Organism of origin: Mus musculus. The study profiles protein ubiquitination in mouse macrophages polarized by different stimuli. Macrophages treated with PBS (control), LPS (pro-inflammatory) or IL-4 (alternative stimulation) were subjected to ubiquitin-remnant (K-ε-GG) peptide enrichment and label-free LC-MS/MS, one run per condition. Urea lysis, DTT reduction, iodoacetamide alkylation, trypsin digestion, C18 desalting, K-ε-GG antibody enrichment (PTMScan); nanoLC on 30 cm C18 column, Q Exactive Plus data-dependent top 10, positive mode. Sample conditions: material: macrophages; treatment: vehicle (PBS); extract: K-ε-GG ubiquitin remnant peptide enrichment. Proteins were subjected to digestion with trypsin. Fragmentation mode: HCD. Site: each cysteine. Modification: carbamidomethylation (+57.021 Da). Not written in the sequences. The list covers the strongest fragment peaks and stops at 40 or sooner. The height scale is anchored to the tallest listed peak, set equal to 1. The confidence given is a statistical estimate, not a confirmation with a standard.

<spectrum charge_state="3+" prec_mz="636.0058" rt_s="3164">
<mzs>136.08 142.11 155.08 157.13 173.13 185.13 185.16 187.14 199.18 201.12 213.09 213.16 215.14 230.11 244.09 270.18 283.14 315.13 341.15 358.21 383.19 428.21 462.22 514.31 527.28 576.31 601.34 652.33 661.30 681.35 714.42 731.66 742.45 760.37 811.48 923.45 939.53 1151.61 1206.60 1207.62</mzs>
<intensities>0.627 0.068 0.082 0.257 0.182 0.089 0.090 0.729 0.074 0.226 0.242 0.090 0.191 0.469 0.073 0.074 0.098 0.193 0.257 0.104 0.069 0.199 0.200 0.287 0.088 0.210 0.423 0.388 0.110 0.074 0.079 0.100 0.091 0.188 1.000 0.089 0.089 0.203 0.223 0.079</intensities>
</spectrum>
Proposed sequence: AGADLVIDPDQPLSPK(+114.04)R, probability 99%
Mods: a diglycine remnant of ubiquitin on K16 | Calculated monoisotopic mass: 1904.9956 Da | Precursor mass error: -0.0 ppm | Explained intensity: 37% | Bonds covered: 9 of 16 | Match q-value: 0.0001 | Organism: Mus musculus | Neutral mass: 1904.996 Da
Interpreted peaks:
| m/z | ion |
|---|---|
| 514.31 | y3 |
| 601.34 | y4 |
| 714.42 | y5 |
| 811.48 | y6 |
| 939.53 | y7 |
| 1151.61 | y9 |
| 576.31 | y9++ |
| 315.13 | b4 |
| 428.21 | b5 |
| 527.28 | b6 |
| 244.09 | int GAD |
| 341.15 | int PDQ |